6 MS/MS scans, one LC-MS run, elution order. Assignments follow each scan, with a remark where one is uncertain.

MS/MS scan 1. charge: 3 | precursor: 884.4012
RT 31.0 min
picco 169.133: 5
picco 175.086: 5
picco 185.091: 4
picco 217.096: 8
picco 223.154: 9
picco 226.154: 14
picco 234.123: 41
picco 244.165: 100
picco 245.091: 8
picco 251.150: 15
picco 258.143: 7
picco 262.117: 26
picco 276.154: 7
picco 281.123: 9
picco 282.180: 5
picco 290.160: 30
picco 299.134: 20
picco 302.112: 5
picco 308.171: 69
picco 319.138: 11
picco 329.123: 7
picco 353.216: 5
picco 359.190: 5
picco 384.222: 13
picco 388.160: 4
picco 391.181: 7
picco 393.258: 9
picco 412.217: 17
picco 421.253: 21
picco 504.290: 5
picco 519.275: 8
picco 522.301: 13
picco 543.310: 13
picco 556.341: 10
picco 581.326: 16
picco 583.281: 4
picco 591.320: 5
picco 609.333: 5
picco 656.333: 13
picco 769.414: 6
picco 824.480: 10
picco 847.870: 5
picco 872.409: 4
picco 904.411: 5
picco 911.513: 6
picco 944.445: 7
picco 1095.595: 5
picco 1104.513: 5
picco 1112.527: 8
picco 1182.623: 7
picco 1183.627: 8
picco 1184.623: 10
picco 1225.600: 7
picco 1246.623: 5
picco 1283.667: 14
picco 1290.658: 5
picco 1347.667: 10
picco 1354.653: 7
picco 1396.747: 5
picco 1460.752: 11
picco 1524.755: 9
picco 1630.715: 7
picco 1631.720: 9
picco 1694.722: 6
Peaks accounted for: [(276.15, "y2+ +EK"), (391.18, "y3+ +D"), (519.28, "y4+ +K"), (656.33, "y5+ +H"), (769.41, "y6+ +L"), (1694.72, "y14+"), (847.87, "y14++"), (904.41, "y15++ +I"), (262.12, "b2+ +NF"), (319.14, "b3+ +G"), (258.14, "y2-H2O+"), (872.41, "y15-CH4SO++"), (245.09, "b2-NH3+"), (302.11, "b3-NH3+"), (234.12, "a2+"), (281.12, "internal NPS-H2O"), (299.13, "internal NPS"), (412.22, "internal PSNI")]
Interpretation: NFGNPSNIIGTDDM(ox)M(diox)LNLHKDEK
Probability correct: 0.35
Next best: another sequence or form (confidence 0.65)
Neutral mass: 2650.182 Da

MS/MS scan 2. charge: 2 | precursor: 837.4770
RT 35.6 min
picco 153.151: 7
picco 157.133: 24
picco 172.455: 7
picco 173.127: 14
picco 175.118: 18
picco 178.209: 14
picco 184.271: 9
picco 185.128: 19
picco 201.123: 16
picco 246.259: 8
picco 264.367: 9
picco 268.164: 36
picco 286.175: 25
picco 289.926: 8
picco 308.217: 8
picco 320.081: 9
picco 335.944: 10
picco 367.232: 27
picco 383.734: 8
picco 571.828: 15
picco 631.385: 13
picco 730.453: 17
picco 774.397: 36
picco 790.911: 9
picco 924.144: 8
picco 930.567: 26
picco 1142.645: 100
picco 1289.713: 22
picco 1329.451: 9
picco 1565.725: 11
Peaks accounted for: [(175.12, "y1+ +R"), (631.39, "y5+"), (730.45, "y6+ +V"), (930.57, "y8+ +SI"), (1142.65, "y10+ +PD"), (571.83, "y10++"), (1289.71, "y11+ +F"), (185.13, "b2+ +AI"), (286.18, "b3+ +T"), (268.16, "b3-H2O+"), (367.23, "b4-H2O+"), (157.13, "a2+"), (173.13, "internal TV-CO"), (201.12, "internal TV")]
Interpretation: AITVFPDSIVLTNKR
Probability correct: 0.99
Molecular formula: C76H128N20O22
Calculated mass: 1672.9512 Da
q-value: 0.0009
Species: Flavobacterium johnsoniae
Neutral mass: 1672.939 Da

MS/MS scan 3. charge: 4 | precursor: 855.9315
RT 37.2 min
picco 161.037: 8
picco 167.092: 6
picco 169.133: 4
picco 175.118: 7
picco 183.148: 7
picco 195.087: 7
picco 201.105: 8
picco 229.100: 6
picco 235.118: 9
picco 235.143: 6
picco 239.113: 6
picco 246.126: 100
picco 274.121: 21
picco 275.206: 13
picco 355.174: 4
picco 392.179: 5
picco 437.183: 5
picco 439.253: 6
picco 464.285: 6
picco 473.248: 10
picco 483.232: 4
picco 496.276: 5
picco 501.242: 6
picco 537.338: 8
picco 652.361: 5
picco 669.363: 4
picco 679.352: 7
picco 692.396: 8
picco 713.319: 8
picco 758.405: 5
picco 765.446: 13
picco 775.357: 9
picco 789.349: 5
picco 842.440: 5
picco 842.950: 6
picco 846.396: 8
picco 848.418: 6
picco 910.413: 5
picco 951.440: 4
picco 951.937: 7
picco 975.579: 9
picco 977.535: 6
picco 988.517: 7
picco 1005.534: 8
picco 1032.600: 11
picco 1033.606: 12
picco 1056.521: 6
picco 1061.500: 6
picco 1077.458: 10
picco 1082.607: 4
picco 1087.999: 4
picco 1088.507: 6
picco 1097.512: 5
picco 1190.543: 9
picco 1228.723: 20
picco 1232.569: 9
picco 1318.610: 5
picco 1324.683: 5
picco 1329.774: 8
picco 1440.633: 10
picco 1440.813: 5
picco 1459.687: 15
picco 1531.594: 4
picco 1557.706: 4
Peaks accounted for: [(275.21, "y2+ +KK"), (537.34, "y4+ +YV"), (652.36, "y5+ +D"), (765.45, "y6+ +L"), (975.58, "y8+ +PI"), (1032.60, "y9+ +G"), (1228.72, "y11+ +PV"), (1329.77, "y12+ +T"), (274.12, "b2+ +C(cam)I"), (437.18, "b3+ +Y"), (1440.81, "y13-NH3+"), (1088.00, "b19-H2O++"), (246.13, "a2+"), (167.09, "internal GH-CO"), (195.09, "internal GH"), (235.12, "internal HP"), (239.11, "internal TH"), (392.18, "internal LDY"), (439.25, "internal PILD"), (464.29, "internal PVGPI"), (501.24, "internal YVTH"), (1033.61, "y9+ isotope"), (1088.51, "b19-H2O++ isotope")]
Interpretation: C(cam)IYVTHPN(deam)GYTSVYGHLQTPVGPILDYVKK
Probability correct: 0.85
Next best: another sequence or form (confidence 0.15)
Molecular formula: C158H238N38O45S
Calculated mass: 3419.7224 Da
Species: Flavobacterium johnsoniae
Neutral mass: 3419.697 Da

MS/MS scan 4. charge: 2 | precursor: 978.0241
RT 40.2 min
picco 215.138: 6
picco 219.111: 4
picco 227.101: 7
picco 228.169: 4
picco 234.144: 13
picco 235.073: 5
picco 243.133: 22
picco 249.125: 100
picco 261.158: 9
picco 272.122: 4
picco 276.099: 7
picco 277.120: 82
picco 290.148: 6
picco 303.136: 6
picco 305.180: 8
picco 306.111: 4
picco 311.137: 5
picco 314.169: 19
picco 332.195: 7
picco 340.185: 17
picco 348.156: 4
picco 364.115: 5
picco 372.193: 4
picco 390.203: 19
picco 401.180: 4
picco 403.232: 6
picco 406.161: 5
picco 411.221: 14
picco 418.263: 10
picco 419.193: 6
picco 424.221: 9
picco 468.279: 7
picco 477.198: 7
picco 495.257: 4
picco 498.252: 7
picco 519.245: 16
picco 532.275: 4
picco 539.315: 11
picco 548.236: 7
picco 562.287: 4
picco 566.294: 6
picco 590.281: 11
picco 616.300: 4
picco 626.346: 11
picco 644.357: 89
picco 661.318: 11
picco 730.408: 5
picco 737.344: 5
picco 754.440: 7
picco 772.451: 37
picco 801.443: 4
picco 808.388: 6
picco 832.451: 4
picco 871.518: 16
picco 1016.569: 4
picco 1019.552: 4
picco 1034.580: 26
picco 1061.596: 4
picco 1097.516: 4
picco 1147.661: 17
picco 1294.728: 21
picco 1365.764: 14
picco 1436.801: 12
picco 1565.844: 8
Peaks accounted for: [(234.14, "y2+ +SK"), (305.18, "y3+ +A"), (418.26, "y4+ +L"), (644.36, "y6+ +PE"), (772.45, "y7+ +K"), (871.52, "y8+ +V"), (1034.58, "y9+ +Y"), (1147.66, "y10+ +L"), (1294.73, "y11+ +F"), (1365.76, "y12+ +A"), (1436.80, "y13+ +A"), (1565.84, "y14+ +E"), (277.12, "b2+ +M(diox)I"), (390.20, "b3+ +L"), (519.25, "b4+ +E"), (590.28, "b5+ +A"), (661.32, "b6+ +A"), (808.39, "b7+ +F"), (626.35, "y6-H2O+"), (754.44, "y7-H2O+"), (1016.57, "y9-H2O+"), (372.19, "b3-H2O+"), (249.13, "a2+"), (562.29, "a5+"), (215.14, "internal LE-CO"), (219.11, "internal AF"), (227.10, "internal PE"), (228.17, "internal VK"), (243.13, "internal LE"), (261.16, "internal FL"), (272.12, "internal EAA"), (290.15, "internal AAF"), (314.17, "internal LEA"), (332.20, "internal AFL"), (340.19, "internal PEL"), (403.23, "internal AAFL"), (411.22, "internal PELA"), (419.19, "internal EAAF"), (424.22, "internal FLY"), (468.28, "internal KPEL"), (495.26, "internal AFLY"), (498.25, "internal PELAS")]
Interpretation: M(diox)ILEAAFLYVKPELASK
Probability correct: 0.90
Molecular formula: C91H147N19O26S
Calculated mass: 1954.0485 Da
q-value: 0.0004
Species: Flavobacterium johnsoniae
Neutral mass: 1954.034 Da

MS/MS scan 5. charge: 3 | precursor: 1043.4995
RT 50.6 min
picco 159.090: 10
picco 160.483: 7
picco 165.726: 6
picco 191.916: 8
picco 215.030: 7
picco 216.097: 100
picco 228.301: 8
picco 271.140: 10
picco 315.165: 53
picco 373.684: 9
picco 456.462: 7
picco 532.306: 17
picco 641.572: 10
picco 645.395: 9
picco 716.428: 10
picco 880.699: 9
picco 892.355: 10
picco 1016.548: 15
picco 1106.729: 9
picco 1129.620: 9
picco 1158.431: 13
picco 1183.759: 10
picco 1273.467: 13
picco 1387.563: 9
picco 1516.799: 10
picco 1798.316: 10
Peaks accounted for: [(532.31, "y5+"), (645.40, "y6+ +I"), (716.43, "y7+ +A"), (1016.55, "y9+ +WN"), (216.10, "b2+ +TN"), (315.17, "b3+ +V"), (159.09, "Imm-W")]
Interpretation: TNVIWLN(deam)GGDTHGNEFQDIWNAIGNTLK
Probability correct: 0.70
Next best: TNVIWLNGGDTHGN(deam)EFQDIWNAIGNTLK (confidence 0.15); another sequence or form (confidence 0.15)
Species: Flavobacterium johnsoniae
Neutral mass: 3127.477 Da

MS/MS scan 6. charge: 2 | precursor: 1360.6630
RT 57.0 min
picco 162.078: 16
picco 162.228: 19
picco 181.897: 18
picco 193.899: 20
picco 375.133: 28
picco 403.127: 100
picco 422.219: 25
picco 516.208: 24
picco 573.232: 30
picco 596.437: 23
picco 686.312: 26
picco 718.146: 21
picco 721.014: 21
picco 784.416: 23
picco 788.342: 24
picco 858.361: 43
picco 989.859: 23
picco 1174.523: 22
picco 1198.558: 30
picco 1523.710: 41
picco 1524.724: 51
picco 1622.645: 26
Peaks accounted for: [(788.34, "y6+"), (1198.56, "y10+"), (1523.71, "y13+ +PDL"), (403.13, "b3+ +(ac)-C(cam)AE"), (516.21, "b4+ +I"), (573.23, "b5+ +G"), (686.31, "b6+ +I"), (858.36, "b8+ +DG"), (375.13, "a3+"), (1524.72, "y13+ isotope")]
Interpretation: (ac)-C(cam)AEIGIDGLIIPDLPVDVYADEYK
Probability correct: 0.40
Next best: another sequence or form (confidence 0.60)
Neutral mass: 2719.311 Da

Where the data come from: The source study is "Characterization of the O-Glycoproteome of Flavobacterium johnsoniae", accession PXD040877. The sample is from Flavobacterium johnsoniae UW101. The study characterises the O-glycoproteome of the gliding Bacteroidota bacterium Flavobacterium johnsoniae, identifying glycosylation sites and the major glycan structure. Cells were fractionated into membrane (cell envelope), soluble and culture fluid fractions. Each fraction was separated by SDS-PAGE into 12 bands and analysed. Digestion of the proteins employed trypsin. MS used: Orbitrap Fusion Lumos.